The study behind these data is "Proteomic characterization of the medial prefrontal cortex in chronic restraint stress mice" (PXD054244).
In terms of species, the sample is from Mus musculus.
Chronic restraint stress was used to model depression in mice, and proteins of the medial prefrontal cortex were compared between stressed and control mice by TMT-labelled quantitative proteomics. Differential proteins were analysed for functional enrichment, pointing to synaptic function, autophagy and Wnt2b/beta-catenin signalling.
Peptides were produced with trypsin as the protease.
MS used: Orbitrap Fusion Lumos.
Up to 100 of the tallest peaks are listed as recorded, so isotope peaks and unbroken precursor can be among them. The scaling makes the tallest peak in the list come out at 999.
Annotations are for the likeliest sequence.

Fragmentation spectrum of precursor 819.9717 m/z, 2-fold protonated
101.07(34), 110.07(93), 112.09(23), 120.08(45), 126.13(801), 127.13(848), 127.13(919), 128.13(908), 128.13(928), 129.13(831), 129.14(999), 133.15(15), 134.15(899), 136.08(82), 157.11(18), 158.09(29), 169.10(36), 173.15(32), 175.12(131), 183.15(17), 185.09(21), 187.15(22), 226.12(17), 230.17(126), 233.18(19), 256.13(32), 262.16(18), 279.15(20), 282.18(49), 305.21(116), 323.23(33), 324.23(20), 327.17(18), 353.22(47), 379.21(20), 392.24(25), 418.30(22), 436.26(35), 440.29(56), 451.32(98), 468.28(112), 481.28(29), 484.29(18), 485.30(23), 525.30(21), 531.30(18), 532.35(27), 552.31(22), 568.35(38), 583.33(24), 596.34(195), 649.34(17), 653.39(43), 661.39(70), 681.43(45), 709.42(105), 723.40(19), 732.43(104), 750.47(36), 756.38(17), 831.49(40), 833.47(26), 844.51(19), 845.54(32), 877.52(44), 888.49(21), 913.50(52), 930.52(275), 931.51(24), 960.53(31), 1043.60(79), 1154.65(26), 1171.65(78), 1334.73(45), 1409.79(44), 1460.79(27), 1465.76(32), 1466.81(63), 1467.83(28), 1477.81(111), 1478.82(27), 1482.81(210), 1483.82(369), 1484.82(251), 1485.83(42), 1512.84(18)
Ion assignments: imm(Q) 101.07 | imm(R-NH3) 112.09 | imm(F) 120.08 | reporter ion 126.13 | reporter ion 127.13 | reporter ion 127.13 | reporter ion 128.13 | reporter ion 128.13 | reporter ion 129.13 | reporter ion 129.14 | reporter ion 133.15 | reporter ion 134.15 | imm(Y) 136.08 | y1-H2O 157.11 | y1-NH3 158.09 | y1 175.12 | internal IPA 282.18 | tag ion 305.21 | internal PALA 353.22 | y3 379.21 | a1 440.29 | b1 468.28 | internal PALAQ 481.28 | internal PALAQA 552.31 | a2 568.35 | b2 596.34 | y6 649.34 | a3 681.43 | b3 709.42 | y8 833.47 | b5 877.52 | y9-NH3 913.50 | y9 930.52 | y10 1043.60 | y11-NH3 1154.65 | y11 1171.65
Matches: {"(+304.21)-YQIPALAQAGFR": "99%"}
Mods: a TMTpro tag on the N-terminus | Formula: C70[13C]7H120N18[15N]2O19 | Theoretical neutral mass: 1637.9214 Da | Bonds covered: 8 of 11 | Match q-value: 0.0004 | Source protein: Bifunctional epoxide hydrolase 2 (Ephx2, P34914) | Residues: 274-285 | Taxon: Mus musculus | Neutral mass: 1637.929 Da